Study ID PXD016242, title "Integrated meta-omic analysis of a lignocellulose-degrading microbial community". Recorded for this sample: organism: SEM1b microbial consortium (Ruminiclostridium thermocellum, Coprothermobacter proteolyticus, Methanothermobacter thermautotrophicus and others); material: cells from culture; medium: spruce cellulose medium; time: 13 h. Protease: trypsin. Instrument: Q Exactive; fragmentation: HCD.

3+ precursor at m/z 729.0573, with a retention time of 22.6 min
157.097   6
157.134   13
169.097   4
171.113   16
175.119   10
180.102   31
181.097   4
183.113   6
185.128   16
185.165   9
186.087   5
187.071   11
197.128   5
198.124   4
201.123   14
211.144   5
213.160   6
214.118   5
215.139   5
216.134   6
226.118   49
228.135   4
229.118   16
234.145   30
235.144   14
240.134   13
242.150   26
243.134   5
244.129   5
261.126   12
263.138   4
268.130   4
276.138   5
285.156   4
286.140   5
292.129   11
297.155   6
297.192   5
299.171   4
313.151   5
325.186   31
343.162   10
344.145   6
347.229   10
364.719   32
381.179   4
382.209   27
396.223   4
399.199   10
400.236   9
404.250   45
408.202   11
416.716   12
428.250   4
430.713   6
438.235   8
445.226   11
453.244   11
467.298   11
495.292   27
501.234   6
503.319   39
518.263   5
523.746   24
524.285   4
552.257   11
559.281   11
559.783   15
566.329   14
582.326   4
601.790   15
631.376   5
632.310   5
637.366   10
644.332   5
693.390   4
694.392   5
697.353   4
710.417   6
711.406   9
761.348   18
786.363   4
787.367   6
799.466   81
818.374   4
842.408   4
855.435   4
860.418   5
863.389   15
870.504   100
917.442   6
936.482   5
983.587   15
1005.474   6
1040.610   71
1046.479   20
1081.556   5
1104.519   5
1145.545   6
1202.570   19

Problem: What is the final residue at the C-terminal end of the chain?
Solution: Lysine [K].

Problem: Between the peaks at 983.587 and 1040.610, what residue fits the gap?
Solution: Delta = 57.023; match: glycine (G) (residue mass 57.021).

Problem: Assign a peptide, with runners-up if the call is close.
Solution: LM(ox)KENEVEGVGLAAPQVGISK (firm, 99%)

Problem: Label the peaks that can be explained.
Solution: 157.097 = int(GV), 157.134 = int(LA-CO), 169.097 = int(AP), 171.113 = int(GL), 183.113 = int(IS-H2O), 185.128 = int(LA), 187.071 = int(EG), 197.128 = b(2)-CH4SO, 198.124 = int(PQ-CO), 201.123 = int(IS), 214.118 = int(GVG), 216.134 = y(2)-H2O, 226.118 = int(PQ), 228.135 = int(QV), 229.118 = int(EV), 234.145 = y(2), 240.134 = int(AAP), 242.150 = int(GLA), 261.126 = b(2), 268.130 = int(VEG-H2O), 276.138 = int(M(ox)K), 285.156 = int(QVG), 286.140 = int(VEG), 297.155 = int(APQ), 325.186 = int(PQV), 343.162 = int(NEV), 347.229 = y(3), 364.719 = y(7)++, 381.179 = b(6)++, 382.209 = int(PQVG), 396.223 = int(APQV), 400.236 = y(8)++, 404.250 = y(4), 430.713 = b(7)++, 495.292 = int(PQVGI), 501.234 = b(4)-NH3, 503.319 = y(5), 518.263 = b(4), 523.746 = b(9)++, 582.326 = int(PQVGIS), 601.790 = b(11)++, 631.376 = y(6), 632.310 = b(5), 697.353 = b(6)-CH4SO, 710.417 = y(7)-H2O, 711.406 = y(7)-NH3, 761.348 = b(6), 799.466 = y(8), 842.408 = b(7)-H2O, 860.418 = b(7), 870.504 = y(9), 983.587 = y(10), 1040.610 = y(11), 1046.479 = b(9), 1081.556 = b(10)-CH4SO, 1145.545 = b(10), 1202.570 = b(11)